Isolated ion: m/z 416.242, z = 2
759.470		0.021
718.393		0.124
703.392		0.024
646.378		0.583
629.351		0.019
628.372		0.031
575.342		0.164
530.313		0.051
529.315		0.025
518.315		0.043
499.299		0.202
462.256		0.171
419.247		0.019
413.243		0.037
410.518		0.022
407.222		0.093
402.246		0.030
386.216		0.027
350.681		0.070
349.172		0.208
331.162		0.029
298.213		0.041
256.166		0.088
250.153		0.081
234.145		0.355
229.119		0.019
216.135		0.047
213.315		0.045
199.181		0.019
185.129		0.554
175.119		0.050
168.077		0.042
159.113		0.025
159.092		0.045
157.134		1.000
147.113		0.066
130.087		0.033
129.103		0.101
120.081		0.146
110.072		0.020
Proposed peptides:
  IAEVLMR - 99%
Modifications: none | Formula: C36H66N10O10S | Share of listed intensity explained: 39% | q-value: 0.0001 | Protein match: Peroxisomal 2,4-dienoyl-CoA reductase [(3E)-enoyl-CoA-producing] (decr2, Q6NV34) | Residues: 51-57 | Taxon: Danio rerio | Precursor neutral mass: 830.469 Da | Order not fixed by the main ion series: L5-M6
What each peak is:
157.134: a2
175.119: y1
185.129: b2
413.243: b4
419.247: y3
518.315: y4
629.351: y5-H2O
718.393: y6

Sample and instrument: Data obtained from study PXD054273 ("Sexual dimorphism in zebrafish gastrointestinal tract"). The sample is from Danio rerio. Experimental condition: material: gastrointestinal tract. Peptides were produced with trypsin as the protease. Mass spectrometer Q Exactive HF, fragmentation HCD.